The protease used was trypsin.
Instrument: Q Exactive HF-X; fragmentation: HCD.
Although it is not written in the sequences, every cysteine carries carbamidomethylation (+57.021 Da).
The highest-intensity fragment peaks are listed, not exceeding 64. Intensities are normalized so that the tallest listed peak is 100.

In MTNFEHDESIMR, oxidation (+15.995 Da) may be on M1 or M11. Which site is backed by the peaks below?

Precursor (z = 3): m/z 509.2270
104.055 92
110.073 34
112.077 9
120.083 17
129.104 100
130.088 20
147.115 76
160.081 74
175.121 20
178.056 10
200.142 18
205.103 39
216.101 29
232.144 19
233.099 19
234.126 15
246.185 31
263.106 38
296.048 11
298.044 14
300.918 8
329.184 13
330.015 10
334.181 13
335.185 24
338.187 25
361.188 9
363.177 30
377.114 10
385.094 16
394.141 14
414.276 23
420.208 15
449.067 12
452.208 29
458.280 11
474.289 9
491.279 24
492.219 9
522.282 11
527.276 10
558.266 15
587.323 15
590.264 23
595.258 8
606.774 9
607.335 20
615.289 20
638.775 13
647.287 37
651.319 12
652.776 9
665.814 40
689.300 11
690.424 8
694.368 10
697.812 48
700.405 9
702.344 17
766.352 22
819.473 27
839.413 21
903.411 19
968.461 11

What is seen for y7²⁺ at 452.208, y10²⁺ at 647.287 and y11²⁺ at 697.812 fits M11 and does not fit M1. The site of modification is M11; the peptide is MTNFEHDESIM(+15.99)R.

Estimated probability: 0.99
Annotation: 104.06 -> immonium M, 110.07 -> immonium H, 120.08 -> immonium F, 175.12 -> y1, 205.10 -> a2, 233.10 -> b2, 420.21 -> y7-CH4SO²⁺, 452.21 -> y7²⁺, 458.28 -> y4-CH4SO, 492.22 -> int(TNFE), 522.28 -> y4, 558.27 -> y9-CH4SO²⁺, 587.32 -> y5-CH4SO, 590.26 -> y9²⁺, 615.29 -> y10-CH4SO²⁺, 638.78 -> y10-NH3²⁺, 647.29 -> y10²⁺, 651.32 -> y5, 665.81 -> y11-CH4SO²⁺, 689.30 -> y11-NH3²⁺, 697.81 -> y11²⁺, 766.35 -> y6, 839.41 -> y7-CH4SO, 903.41 -> y7, 968.46 -> y8-CH4SO